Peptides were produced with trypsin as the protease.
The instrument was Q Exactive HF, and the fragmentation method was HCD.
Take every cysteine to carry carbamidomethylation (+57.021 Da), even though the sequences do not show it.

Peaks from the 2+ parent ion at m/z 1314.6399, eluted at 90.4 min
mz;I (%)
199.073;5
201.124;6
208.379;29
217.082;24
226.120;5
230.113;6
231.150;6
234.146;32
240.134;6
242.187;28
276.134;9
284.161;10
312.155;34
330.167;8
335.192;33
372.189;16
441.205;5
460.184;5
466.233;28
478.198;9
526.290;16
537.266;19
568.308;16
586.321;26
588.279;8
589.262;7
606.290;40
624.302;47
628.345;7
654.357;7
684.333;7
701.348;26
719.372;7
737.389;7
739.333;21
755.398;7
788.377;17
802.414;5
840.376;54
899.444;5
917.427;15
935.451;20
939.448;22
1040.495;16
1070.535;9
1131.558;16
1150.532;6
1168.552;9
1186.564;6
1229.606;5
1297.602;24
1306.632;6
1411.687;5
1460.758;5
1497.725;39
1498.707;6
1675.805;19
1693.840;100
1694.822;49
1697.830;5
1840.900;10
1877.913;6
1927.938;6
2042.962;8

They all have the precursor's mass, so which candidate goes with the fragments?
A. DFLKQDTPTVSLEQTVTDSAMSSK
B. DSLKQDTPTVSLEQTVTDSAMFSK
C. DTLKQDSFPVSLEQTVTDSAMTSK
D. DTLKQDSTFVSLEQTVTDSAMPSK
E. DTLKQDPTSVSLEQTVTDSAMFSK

C, DTLKQDSFPVSLEQTVTDSAMTSK.

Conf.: 99%
Peak identities: 199.073 = b2-H2O | 201.124 = int(SL) | 217.082 = b2 | 230.113 = int(QT) | 234.146 = y2 | 242.187 = int(LK) | 284.161 = int(PVS) | 312.155 = b3-H2O | 330.167 = b3 | 335.192 = y3 | 372.189 = int(KQD) | 466.233 = y4 | 478.198 = int(QDSF) | 526.290 = int(PVSLE) | 537.266 = y5 | 568.308 = b5-H2O | 586.321 = b5 | 606.290 = y6-H2O | 624.302 = y6 | 684.333 = b6-NH3 | 701.348 = b6 | 739.333 = y7 | 788.377 = b7 | 840.376 = y8 | 917.427 = b8-H2O | 935.451 = b8 | 939.448 = y9 | 1040.495 = y10 | 1131.558 = b10 | 1150.532 = y11-H2O | 1168.552 = y11 | 1297.602 = y12 | 1497.725 = y14 | 1675.805 = y16-H2O | 1693.840 = y16 | 1840.900 = y17 | 1927.938 = y18 | 2042.962 = y19